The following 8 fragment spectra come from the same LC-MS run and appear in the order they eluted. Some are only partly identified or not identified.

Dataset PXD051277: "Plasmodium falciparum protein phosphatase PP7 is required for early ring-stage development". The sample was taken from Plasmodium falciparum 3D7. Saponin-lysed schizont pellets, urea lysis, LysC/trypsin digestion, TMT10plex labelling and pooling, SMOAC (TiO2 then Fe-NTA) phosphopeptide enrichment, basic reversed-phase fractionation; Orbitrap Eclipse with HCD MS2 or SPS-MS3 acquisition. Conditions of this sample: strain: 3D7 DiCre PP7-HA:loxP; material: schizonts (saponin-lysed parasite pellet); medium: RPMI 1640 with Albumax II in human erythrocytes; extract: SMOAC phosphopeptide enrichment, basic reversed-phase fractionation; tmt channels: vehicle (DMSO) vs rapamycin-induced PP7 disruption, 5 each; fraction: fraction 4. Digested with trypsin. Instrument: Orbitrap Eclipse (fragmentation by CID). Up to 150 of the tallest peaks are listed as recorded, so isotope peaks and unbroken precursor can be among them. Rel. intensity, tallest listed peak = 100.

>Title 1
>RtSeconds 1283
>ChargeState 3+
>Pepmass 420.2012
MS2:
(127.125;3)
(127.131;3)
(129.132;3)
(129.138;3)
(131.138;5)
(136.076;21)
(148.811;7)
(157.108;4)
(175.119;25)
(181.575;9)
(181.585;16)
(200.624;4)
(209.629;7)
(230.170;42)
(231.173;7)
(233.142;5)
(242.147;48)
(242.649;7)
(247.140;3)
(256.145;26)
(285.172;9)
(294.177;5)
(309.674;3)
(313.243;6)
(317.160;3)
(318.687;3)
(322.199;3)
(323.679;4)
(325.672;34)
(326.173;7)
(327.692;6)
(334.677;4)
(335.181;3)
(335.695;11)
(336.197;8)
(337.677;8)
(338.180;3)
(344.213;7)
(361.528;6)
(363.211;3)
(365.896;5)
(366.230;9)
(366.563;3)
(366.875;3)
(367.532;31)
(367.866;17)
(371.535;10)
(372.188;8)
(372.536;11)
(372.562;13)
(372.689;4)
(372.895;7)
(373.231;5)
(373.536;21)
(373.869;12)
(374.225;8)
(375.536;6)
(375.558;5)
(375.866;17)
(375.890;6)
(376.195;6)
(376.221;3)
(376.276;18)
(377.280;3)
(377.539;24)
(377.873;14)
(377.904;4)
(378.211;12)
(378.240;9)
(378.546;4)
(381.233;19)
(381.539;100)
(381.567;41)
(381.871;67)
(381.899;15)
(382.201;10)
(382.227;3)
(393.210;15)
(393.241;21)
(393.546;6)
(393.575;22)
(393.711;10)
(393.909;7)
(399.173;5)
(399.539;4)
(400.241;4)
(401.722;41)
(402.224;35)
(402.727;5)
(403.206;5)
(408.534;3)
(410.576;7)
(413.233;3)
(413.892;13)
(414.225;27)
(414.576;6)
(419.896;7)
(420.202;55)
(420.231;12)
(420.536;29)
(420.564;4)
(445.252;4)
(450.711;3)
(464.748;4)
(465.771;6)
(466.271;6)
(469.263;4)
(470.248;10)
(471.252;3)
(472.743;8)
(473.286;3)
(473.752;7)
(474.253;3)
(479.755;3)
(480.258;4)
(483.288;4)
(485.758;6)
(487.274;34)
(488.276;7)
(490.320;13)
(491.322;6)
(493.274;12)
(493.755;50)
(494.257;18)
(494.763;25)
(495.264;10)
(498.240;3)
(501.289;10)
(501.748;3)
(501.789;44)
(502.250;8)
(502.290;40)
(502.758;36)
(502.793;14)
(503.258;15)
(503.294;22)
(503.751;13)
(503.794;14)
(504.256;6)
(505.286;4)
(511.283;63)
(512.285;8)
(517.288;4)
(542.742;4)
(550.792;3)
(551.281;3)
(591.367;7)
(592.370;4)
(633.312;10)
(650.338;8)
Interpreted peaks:
175.119: y1
374.225: b2
511.283: b3
256.145: b3++
337.677: b4++
542.742: b7++
157.108: y1-H2O
400.241: y3-H3PO4
200.624: y3-H3PO4++
487.274: y4-H3PO4
650.338: y5-H3PO4
325.672: y5-H3PO4++
493.274: b3-H2O
247.140: b3-H2O++
372.188: b5-H2O++
493.755: b7-H3PO4++
483.288: a3
420.202: p+++
136.076: imm Y
230.170: intact tag
127.125: reporter
127.131: reporter
129.132: reporter
129.138: reporter
131.138: reporter
231.173: intact tag M+1
326.173: y5-H3PO4++ M+1
338.180: b4++ M+1
372.689: b5-H2O++ M+1
420.536: p+++ M+1
488.276: y4-H3PO4 M+1
494.257: b7-H3PO4++ M+1
512.285: b3 M+1
First choice: (tmt)-GSHYSS(ph)RR
Est. probability: 65%
Next best: (tmt)-GSHYS(ph)SRR (confidence 30%)

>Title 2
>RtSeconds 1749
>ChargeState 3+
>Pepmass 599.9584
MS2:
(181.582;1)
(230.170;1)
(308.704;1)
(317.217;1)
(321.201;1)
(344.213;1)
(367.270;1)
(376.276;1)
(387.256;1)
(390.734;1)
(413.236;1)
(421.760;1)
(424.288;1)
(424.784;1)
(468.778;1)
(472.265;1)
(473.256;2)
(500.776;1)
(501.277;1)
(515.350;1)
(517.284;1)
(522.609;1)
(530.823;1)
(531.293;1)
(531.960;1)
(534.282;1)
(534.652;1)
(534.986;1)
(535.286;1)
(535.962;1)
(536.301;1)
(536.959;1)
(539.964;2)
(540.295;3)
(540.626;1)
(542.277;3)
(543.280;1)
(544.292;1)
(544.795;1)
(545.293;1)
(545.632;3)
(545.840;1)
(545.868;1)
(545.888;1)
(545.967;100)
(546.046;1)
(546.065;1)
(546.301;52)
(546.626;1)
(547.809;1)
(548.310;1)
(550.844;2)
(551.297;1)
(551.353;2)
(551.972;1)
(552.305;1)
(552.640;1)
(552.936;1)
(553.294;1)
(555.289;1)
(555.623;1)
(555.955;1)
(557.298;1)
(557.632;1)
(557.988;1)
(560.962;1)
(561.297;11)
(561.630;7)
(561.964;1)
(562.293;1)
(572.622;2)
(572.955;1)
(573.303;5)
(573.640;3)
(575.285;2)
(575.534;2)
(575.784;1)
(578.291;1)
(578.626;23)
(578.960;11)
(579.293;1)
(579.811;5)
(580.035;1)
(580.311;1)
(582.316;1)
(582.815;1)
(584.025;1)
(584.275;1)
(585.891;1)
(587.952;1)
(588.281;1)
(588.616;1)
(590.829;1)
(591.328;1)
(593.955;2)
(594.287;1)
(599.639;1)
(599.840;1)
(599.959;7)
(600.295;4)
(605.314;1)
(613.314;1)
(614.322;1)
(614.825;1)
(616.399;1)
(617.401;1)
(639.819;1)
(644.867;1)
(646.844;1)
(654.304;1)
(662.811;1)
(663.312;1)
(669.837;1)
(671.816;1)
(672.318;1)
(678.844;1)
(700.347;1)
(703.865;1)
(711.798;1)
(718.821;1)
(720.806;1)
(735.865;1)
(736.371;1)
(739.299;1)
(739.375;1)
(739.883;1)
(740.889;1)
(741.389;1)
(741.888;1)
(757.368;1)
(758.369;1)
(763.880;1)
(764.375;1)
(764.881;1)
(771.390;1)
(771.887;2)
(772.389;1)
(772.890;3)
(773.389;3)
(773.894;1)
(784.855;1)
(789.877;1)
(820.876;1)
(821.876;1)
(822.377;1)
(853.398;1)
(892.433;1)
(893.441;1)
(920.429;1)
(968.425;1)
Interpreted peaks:
376.276: y1
317.217: y3++
390.734: y4++
472.265: y5++
500.776: y6++
544.292: y7++
579.811: y8++
663.312: y9++
344.213: b1
473.256: b2
711.798: b10++
515.350: y2-NH3
616.399: y3-NH3
308.704: y3-NH3++
468.778: y6-CH4SO++
535.286: y7-H2O++
547.809: y8-CH4SO++
614.322: y9-H3PO4++
654.304: y9-H2O++
678.844: y10-H3PO4++
718.821: y10-H2O++
542.277: b3-H3PO4
613.314: b4-H3PO4
700.347: b5-H3PO4
757.368: b6-H3PO4
920.429: b7-H3PO4
662.811: b10-H3PO4++
578.626: p-CH4SO+++
593.955: p-H2O+++
599.959: p+++
230.170: intact tag
501.277: y6++ M+1
543.280: b3-H3PO4 M+1
544.795: y7++ M+1
548.310: y8-CH4SO++ M+1
578.960: p-CH4SO+++ M+1
579.293: p-CH4SO+++ M+2
580.311: y8++ M+1
594.287: p-H2O+++ M+1
600.295: p+++ M+1
614.825: y9-H3PO4++ M+1
617.401: y3-NH3 M+1
758.369: b6-H3PO4 M+1
First choice: (tmt)-NES(ph)ASGYM(ox)TRK(tmt)
Est. probability: 85%
Next best: none
Modified residues: a TMT 6/10/11-plex tag on the N-terminus, phosphorylation on S3, oxidation on M8 and a TMT 6/10/11-plex tag on K11
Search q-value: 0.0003

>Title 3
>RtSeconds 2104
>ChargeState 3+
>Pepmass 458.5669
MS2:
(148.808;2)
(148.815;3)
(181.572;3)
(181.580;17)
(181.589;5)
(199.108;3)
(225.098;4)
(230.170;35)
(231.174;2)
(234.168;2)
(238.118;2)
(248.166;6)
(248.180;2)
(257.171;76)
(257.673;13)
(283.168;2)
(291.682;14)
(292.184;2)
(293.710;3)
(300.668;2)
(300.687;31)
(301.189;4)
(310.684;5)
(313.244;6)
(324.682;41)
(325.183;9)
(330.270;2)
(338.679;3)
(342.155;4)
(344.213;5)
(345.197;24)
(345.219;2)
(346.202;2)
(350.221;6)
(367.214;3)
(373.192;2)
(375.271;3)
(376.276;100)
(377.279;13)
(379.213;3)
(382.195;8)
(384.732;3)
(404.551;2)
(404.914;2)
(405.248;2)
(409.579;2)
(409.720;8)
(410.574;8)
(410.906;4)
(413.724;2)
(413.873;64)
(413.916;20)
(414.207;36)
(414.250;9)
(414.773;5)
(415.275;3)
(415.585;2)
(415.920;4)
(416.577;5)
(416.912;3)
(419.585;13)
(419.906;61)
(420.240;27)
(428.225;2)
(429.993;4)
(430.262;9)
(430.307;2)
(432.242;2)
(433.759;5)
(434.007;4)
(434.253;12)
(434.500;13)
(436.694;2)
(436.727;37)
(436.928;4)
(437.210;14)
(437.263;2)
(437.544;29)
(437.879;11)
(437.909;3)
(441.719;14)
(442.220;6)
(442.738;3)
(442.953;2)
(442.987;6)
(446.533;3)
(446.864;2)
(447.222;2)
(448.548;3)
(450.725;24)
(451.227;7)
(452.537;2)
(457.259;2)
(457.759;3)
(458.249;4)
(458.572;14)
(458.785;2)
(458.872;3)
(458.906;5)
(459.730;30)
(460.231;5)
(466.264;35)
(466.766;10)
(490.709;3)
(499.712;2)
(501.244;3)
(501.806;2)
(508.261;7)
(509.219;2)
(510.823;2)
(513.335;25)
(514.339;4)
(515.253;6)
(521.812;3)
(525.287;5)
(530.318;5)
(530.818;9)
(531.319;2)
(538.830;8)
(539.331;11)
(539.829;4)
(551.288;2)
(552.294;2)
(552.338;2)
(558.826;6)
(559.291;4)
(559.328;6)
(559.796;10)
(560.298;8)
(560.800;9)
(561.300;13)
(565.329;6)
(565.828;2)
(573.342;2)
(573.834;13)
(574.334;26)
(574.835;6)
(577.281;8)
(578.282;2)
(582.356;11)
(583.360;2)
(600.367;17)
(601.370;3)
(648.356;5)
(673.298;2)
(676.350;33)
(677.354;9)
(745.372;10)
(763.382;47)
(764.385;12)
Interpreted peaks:
376.276: y1
513.335: y2
257.171: y2++
600.367: y3
300.687: y3++
350.221: y4++
515.253: y6++
345.197: b1
508.261: b2
499.712: b6++
582.356: y3-H2O
291.682: y3-H2O++
384.732: y5-H3PO4++
466.264: y6-H3PO4++
577.281: b3-H3PO4
676.350: b4-H3PO4
763.382: b5-H3PO4
450.725: b6-H3PO4++
490.709: b6-H2O++
225.098: SH internal
230.170: intact tag
231.174: intact tag M+1
257.673: y2++ M+1
292.184: y3-H2O++ M+1
301.189: y3++ M+1
346.202: b1 M+1
377.279: y1 M+1
451.227: b6-H3PO4++ M+1
466.766: y6-H3PO4++ M+1
514.339: y2 M+1
578.282: b3-H3PO4 M+1
583.360: y3-H2O M+1
601.370: y3 M+1
677.354: b4-H3PO4 M+1
764.385: b5-H3PO4 M+1
First choice: (tmt)-DYS(ph)VSHK(tmt)
Est. probability: 99%
Next best: none
Modified residues: a TMT 6/10/11-plex tag on the N-terminus, phosphorylation on S3 and a TMT 6/10/11-plex tag on K7
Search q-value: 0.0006

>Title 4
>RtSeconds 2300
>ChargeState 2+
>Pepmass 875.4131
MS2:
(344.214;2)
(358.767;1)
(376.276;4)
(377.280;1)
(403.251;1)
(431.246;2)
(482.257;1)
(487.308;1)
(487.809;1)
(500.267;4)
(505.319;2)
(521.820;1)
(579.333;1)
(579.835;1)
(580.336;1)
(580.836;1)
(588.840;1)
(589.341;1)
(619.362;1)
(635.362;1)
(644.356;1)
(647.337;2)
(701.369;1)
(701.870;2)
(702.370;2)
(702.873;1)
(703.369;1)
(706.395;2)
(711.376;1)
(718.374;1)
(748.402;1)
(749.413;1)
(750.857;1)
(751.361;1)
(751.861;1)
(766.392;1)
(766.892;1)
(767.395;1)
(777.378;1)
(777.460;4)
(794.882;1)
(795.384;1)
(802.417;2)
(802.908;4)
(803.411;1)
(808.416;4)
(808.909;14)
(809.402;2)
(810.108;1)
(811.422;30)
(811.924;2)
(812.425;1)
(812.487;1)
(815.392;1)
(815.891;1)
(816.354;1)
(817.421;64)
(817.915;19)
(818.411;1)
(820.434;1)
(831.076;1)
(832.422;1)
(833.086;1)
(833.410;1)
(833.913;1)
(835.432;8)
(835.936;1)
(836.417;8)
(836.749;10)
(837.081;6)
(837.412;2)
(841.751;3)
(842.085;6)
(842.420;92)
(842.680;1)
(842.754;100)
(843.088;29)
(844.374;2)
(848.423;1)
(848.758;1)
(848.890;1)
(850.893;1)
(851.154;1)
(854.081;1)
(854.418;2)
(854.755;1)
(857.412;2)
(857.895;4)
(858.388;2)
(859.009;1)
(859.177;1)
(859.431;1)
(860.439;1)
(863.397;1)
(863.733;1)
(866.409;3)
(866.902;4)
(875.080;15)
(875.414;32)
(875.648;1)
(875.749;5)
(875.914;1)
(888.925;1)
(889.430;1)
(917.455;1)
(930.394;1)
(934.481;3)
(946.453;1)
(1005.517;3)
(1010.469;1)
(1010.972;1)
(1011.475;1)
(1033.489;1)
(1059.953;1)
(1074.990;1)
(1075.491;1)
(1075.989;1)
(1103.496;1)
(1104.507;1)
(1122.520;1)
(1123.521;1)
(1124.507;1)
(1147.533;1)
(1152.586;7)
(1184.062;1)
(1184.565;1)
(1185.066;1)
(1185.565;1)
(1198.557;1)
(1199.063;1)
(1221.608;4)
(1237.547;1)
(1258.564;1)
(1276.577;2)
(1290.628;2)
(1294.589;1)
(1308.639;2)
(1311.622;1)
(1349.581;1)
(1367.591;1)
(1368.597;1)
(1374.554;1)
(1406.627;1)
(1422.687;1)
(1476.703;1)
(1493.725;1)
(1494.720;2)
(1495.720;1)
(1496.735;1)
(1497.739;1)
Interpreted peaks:
376.276: y1
505.319: y2
619.362: y3
706.395: y4
820.434: y5
934.481: y6
1005.517: y7
1152.586: y8
1406.627: y10
344.214: b1
431.246: b2
816.354: b5
930.394: b6
1374.554: b10
487.308: y2-H2O
917.455: y6-NH3
1221.608: y9-H3PO4
1308.639: y10-H3PO4
500.267: b3-H3PO4
647.337: b4-H3PO4
718.374: b5-H3PO4
832.422: b6-H3PO4
946.453: b7-H3PO4
1033.489: b8-H3PO4
1147.533: b9-H3PO4
1276.577: b10-H3PO4
403.251: a2
866.409: p-H2O++
866.902: p-NH3++
875.414: p++
377.280: y1 M+1
875.914: p++ M+1
First choice: (tmt)-NSS(ph)FANNSNEK(tmt)
Est. probability: 90%
Next best: none
Modified residues: a TMT 6/10/11-plex tag on the N-terminus, phosphorylation on S3 and a TMT 6/10/11-plex tag on K11
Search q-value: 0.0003

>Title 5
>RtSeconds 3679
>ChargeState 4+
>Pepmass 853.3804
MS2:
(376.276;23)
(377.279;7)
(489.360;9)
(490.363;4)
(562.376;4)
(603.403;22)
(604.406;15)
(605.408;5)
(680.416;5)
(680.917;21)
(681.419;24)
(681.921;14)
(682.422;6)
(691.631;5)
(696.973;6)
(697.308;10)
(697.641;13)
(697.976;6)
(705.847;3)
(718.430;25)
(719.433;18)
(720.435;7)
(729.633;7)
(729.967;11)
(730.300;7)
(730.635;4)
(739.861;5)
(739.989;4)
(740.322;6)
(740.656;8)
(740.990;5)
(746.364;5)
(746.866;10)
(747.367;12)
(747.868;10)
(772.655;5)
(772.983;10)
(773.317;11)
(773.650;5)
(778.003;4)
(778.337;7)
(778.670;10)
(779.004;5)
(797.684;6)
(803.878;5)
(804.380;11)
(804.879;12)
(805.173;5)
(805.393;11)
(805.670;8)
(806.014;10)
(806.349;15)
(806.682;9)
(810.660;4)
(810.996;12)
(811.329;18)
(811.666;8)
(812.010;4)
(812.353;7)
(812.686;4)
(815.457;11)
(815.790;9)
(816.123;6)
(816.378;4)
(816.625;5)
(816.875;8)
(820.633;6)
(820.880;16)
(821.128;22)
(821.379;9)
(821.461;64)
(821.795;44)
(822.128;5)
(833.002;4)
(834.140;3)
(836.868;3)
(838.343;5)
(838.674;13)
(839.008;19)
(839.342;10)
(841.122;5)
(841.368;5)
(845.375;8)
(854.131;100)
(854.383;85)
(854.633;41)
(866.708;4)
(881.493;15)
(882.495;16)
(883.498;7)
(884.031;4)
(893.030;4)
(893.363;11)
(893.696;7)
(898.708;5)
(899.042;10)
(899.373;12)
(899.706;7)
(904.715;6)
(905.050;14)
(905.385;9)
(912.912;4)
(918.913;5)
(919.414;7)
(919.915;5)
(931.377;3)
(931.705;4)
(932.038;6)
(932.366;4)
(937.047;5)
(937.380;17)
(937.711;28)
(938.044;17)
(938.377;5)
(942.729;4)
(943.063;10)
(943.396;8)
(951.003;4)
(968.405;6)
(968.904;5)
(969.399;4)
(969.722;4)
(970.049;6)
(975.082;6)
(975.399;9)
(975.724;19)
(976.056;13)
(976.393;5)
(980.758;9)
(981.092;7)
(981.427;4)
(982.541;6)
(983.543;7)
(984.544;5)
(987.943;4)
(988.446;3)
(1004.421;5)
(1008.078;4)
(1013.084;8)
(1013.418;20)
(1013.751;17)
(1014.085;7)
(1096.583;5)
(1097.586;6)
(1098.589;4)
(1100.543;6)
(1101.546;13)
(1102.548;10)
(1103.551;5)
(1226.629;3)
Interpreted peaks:
376.276: y1
489.360: y2
603.403: y3
718.430: y4
881.493: y5
982.541: y6
1096.583: y7
845.375: y12-NH3++
746.364: b10-H3PO4++
803.878: b11-H3PO4++
377.279: y1 M+1
490.363: y2 M+1
604.406: y3 M+1
605.408: y3 M+2
719.433: y4 M+1
720.435: y4 M+2
882.495: y5 M+1
883.498: y5 M+2
1097.586: y7 M+1
1098.589: y7 M+2
First choice: (tmt)-YS(ph)LQC(cam)ERQNTDNDHDENTYDNIK(tmt)
Est. probability: 60%
Next best: (tmt)-YSLQC(cam)ERQNT(ph)DNDHDENTYDNIK(tmt) (confidence 30%)

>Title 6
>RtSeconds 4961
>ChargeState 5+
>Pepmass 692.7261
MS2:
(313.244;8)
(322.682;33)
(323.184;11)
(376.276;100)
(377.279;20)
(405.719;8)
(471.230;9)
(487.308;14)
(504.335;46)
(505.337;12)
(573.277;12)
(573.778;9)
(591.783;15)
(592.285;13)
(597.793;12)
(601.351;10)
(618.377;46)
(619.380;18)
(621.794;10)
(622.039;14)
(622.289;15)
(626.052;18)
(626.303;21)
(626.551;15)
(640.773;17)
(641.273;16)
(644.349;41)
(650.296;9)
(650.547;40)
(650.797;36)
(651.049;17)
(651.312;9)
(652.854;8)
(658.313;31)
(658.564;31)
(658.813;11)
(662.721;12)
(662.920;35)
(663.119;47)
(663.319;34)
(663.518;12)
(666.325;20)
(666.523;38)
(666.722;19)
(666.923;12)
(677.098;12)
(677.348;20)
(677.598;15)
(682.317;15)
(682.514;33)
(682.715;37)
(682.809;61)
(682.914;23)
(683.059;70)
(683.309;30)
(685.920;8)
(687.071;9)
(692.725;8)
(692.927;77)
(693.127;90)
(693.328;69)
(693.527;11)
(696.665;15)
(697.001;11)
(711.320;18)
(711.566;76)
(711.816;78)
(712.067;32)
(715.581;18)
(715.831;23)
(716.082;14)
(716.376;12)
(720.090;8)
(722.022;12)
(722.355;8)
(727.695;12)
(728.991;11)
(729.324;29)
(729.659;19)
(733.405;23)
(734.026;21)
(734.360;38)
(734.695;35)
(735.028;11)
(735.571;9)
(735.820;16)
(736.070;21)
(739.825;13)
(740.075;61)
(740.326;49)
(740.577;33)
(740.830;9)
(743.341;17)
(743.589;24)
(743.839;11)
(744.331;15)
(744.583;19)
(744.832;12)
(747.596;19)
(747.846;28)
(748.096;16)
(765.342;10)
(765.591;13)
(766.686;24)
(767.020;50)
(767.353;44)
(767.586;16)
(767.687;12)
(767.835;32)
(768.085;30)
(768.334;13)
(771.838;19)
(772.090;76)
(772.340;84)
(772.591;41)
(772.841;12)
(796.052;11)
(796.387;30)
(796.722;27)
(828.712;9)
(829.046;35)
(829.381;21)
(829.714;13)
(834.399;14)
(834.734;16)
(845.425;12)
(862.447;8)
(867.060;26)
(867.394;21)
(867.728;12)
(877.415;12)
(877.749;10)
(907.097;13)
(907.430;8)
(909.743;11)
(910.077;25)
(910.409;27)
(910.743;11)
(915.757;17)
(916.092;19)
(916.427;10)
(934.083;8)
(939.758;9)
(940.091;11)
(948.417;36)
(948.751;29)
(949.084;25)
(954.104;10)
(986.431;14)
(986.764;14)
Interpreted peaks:
376.276: y1
504.335: y2
618.377: y3
733.405: y4
862.447: y5
322.682: b3++
640.773: b8++
728.991: b15+++
766.686: b16+++
828.712: b17+++
909.743: b19+++
487.308: y2-NH3
601.351: y3-NH3
716.376: y4-NH3
845.425: y5-NH3
573.277: y7-NH3++
405.719: b5-H3PO4++
591.783: b8-H3PO4++
692.725: p^5
323.184: b3++ M+1
377.279: y1 M+1
505.337: y2 M+1
573.778: y7-NH3++ M+1
592.285: b8-H3PO4++ M+1
619.380: y3 M+1
641.273: b8++ M+1
767.020: b16+++ M+1
767.353: b16+++ M+2
767.687: b16+++ M+3
910.077: b19+++ M+1
910.409: b19+++ M+2
910.743: b19+++ M+3
First choice: (tmt)-REEPS(ph)QEDLYGYRDHIWNEDNQK(tmt)
Est. probability: 99%
Next best: none
Modified residues: a TMT 6/10/11-plex tag on the N-terminus, phosphorylation on S5 and a TMT 6/10/11-plex tag on K23
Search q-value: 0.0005

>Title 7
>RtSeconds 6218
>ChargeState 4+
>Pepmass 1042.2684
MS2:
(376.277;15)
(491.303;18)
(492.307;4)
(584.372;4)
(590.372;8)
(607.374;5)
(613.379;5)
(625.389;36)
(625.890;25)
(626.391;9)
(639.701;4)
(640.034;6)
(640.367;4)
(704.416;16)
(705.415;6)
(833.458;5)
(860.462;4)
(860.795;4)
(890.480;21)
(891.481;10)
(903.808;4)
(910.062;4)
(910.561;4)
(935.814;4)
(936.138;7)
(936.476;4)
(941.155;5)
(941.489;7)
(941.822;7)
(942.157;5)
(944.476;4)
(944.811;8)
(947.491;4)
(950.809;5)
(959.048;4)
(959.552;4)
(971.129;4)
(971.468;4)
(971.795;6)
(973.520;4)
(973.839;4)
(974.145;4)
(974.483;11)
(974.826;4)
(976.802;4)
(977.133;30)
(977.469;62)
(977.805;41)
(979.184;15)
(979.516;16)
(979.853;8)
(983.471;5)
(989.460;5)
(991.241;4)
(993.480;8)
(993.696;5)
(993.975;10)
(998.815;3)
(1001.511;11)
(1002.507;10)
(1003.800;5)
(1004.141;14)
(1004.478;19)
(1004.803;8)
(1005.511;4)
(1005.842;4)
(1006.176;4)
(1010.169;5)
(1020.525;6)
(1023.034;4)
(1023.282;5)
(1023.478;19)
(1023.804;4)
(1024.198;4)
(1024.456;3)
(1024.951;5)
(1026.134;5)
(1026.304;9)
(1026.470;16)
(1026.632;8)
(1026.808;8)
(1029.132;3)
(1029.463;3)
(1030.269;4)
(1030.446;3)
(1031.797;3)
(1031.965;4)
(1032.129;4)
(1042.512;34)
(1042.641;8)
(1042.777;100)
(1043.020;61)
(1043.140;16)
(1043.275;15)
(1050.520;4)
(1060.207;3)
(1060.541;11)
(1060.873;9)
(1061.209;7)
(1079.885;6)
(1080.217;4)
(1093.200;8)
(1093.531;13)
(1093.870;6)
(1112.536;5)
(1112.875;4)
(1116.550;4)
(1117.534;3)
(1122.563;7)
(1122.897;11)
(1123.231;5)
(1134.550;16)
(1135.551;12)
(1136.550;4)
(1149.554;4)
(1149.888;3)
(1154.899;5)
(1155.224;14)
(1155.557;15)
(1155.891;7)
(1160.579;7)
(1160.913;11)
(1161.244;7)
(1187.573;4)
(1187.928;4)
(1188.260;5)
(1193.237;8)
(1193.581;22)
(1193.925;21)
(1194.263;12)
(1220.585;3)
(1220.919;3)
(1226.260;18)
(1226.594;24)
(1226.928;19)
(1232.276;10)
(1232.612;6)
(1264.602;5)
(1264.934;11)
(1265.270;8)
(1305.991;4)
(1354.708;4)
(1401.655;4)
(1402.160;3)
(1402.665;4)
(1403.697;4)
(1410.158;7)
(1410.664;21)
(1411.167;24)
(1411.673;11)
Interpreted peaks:
376.277: y1
491.303: y2
590.372: y3
704.416: y4
833.458: y5
890.480: y6
1134.550: y8
1410.158: y20++
959.048: b10++
639.701: b10+++
1001.511: y7-H2O
1116.550: y8-H2O
1401.655: y20-NH3++
625.389: b7-H3PO4++
910.062: b10-H3PO4++
492.307: y2 M+1
625.890: b7-H3PO4++ M+1
626.391: b7-H3PO4++ M+2
640.034: b10+++ M+1
640.367: b10+++ M+2
705.415: y4 M+1
891.481: y6 M+1
910.561: b10-H3PO4++ M+1
959.552: b10++ M+1
1002.507: y7-H2O M+1
1135.551: y8 M+1
1136.550: y8 M+2
1402.160: y20-NH3++ M+1
1402.665: y20-NH3++ M+2
1410.664: y20++ M+1
1411.167: y20++ M+2
1411.673: y20++ M+3
First choice: (tmt)-SLHLK(tmt)ET(ph)PK(tmt)DENEEEEENLDEGENVDK(tmt)
Est. probability: 85%
Next best: none
Modified residues: a TMT 6/10/11-plex tag on the N-terminus, a TMT 6/10/11-plex tag on K5, phosphorylation on T7, a TMT 6/10/11-plex tag on K9 and a TMT 6/10/11-plex tag on K27
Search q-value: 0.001

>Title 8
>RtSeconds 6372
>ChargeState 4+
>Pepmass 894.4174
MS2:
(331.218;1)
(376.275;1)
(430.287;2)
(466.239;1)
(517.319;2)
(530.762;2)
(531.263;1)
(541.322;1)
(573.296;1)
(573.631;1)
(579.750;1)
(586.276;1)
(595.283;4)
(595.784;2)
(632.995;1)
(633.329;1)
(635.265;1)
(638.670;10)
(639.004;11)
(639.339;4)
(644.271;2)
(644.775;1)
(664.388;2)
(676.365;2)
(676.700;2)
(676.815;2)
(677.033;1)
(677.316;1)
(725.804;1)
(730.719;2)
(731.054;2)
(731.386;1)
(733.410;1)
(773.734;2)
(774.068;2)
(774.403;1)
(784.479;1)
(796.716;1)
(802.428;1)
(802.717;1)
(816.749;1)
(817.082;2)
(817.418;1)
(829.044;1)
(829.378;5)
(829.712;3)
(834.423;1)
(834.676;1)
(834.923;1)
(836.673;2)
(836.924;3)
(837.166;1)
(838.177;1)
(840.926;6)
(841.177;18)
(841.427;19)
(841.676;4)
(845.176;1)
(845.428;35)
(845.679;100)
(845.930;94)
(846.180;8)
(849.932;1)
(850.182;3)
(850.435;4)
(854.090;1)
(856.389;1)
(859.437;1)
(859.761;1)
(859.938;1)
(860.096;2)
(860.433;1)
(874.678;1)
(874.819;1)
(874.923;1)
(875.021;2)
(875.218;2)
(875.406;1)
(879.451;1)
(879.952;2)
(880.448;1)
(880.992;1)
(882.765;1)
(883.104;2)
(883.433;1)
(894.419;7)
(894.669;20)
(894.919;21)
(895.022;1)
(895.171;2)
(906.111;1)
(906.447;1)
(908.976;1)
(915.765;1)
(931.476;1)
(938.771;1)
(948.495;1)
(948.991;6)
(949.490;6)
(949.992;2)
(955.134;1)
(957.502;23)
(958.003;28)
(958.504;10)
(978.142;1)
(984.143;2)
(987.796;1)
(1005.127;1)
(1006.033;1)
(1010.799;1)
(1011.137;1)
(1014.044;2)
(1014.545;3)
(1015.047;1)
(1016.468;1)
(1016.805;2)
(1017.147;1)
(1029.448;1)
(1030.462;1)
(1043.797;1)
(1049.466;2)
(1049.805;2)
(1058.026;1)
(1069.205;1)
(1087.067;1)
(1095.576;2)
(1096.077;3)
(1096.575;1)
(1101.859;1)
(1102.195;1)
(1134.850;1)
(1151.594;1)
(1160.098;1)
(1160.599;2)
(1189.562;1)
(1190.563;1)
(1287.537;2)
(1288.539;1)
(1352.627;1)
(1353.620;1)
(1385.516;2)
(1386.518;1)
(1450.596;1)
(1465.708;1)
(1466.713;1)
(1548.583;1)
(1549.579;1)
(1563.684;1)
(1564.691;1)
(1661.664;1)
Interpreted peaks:
541.322: y9++
859.437: y14++
573.296: y14+++
908.976: y15++
957.502: y16++
638.670: y16+++
1014.044: y17++
676.365: y17+++
1095.576: y18++
730.719: y18+++
1160.098: y19++
773.734: y19+++
816.749: y20+++
331.218: b1
430.287: b2
517.319: b3
664.388: b4
1385.516: b9
1548.583: b10
1661.664: b11
850.435: y14-H2O++
948.495: y16-H2O++
948.991: y16-NH3++
1087.067: y18-NH3++
1151.594: y19-NH3++
733.410: b5-H3PO4
1029.448: b7-H3PO4
1287.537: b9-H3PO4
1450.596: b10-H3PO4
1563.684: b11-H3PO4
894.419: p++++
573.631: y14+++ M+1
639.004: y16+++ M+1
639.339: y16+++ M+2
676.700: y17+++ M+1
677.033: y17+++ M+2
731.054: y18+++ M+1
731.386: y18+++ M+2
774.068: y19+++ M+1
774.403: y19+++ M+2
817.082: y20+++ M+1
817.418: y20+++ M+2
859.938: y14++ M+1
860.433: y14++ M+2
894.669: p++++ M+1
894.919: p++++ M+2
895.171: p++++ M+3
949.490: y16-NH3++ M+1
949.992: y16-NH3++ M+2
958.003: y16++ M+1
958.504: y16++ M+2
1014.545: y17++ M+1
1015.047: y17++ M+2
1096.077: y18++ M+1
1096.575: y18++ M+2
1160.599: y19++ M+1
1288.539: b9-H3PO4 M+1
1386.518: b9 M+1
1549.579: b10 M+1
1564.691: b11-H3PO4 M+1
First choice: (tmt)-TVSFS(ph)S(ph)EEEYIPVYQSEERVNNARPVR
Est. probability: 90%
Next best: none
Modified residues: a TMT 6/10/11-plex tag on the N-terminus, phosphorylation on S5 and phosphorylation on S6
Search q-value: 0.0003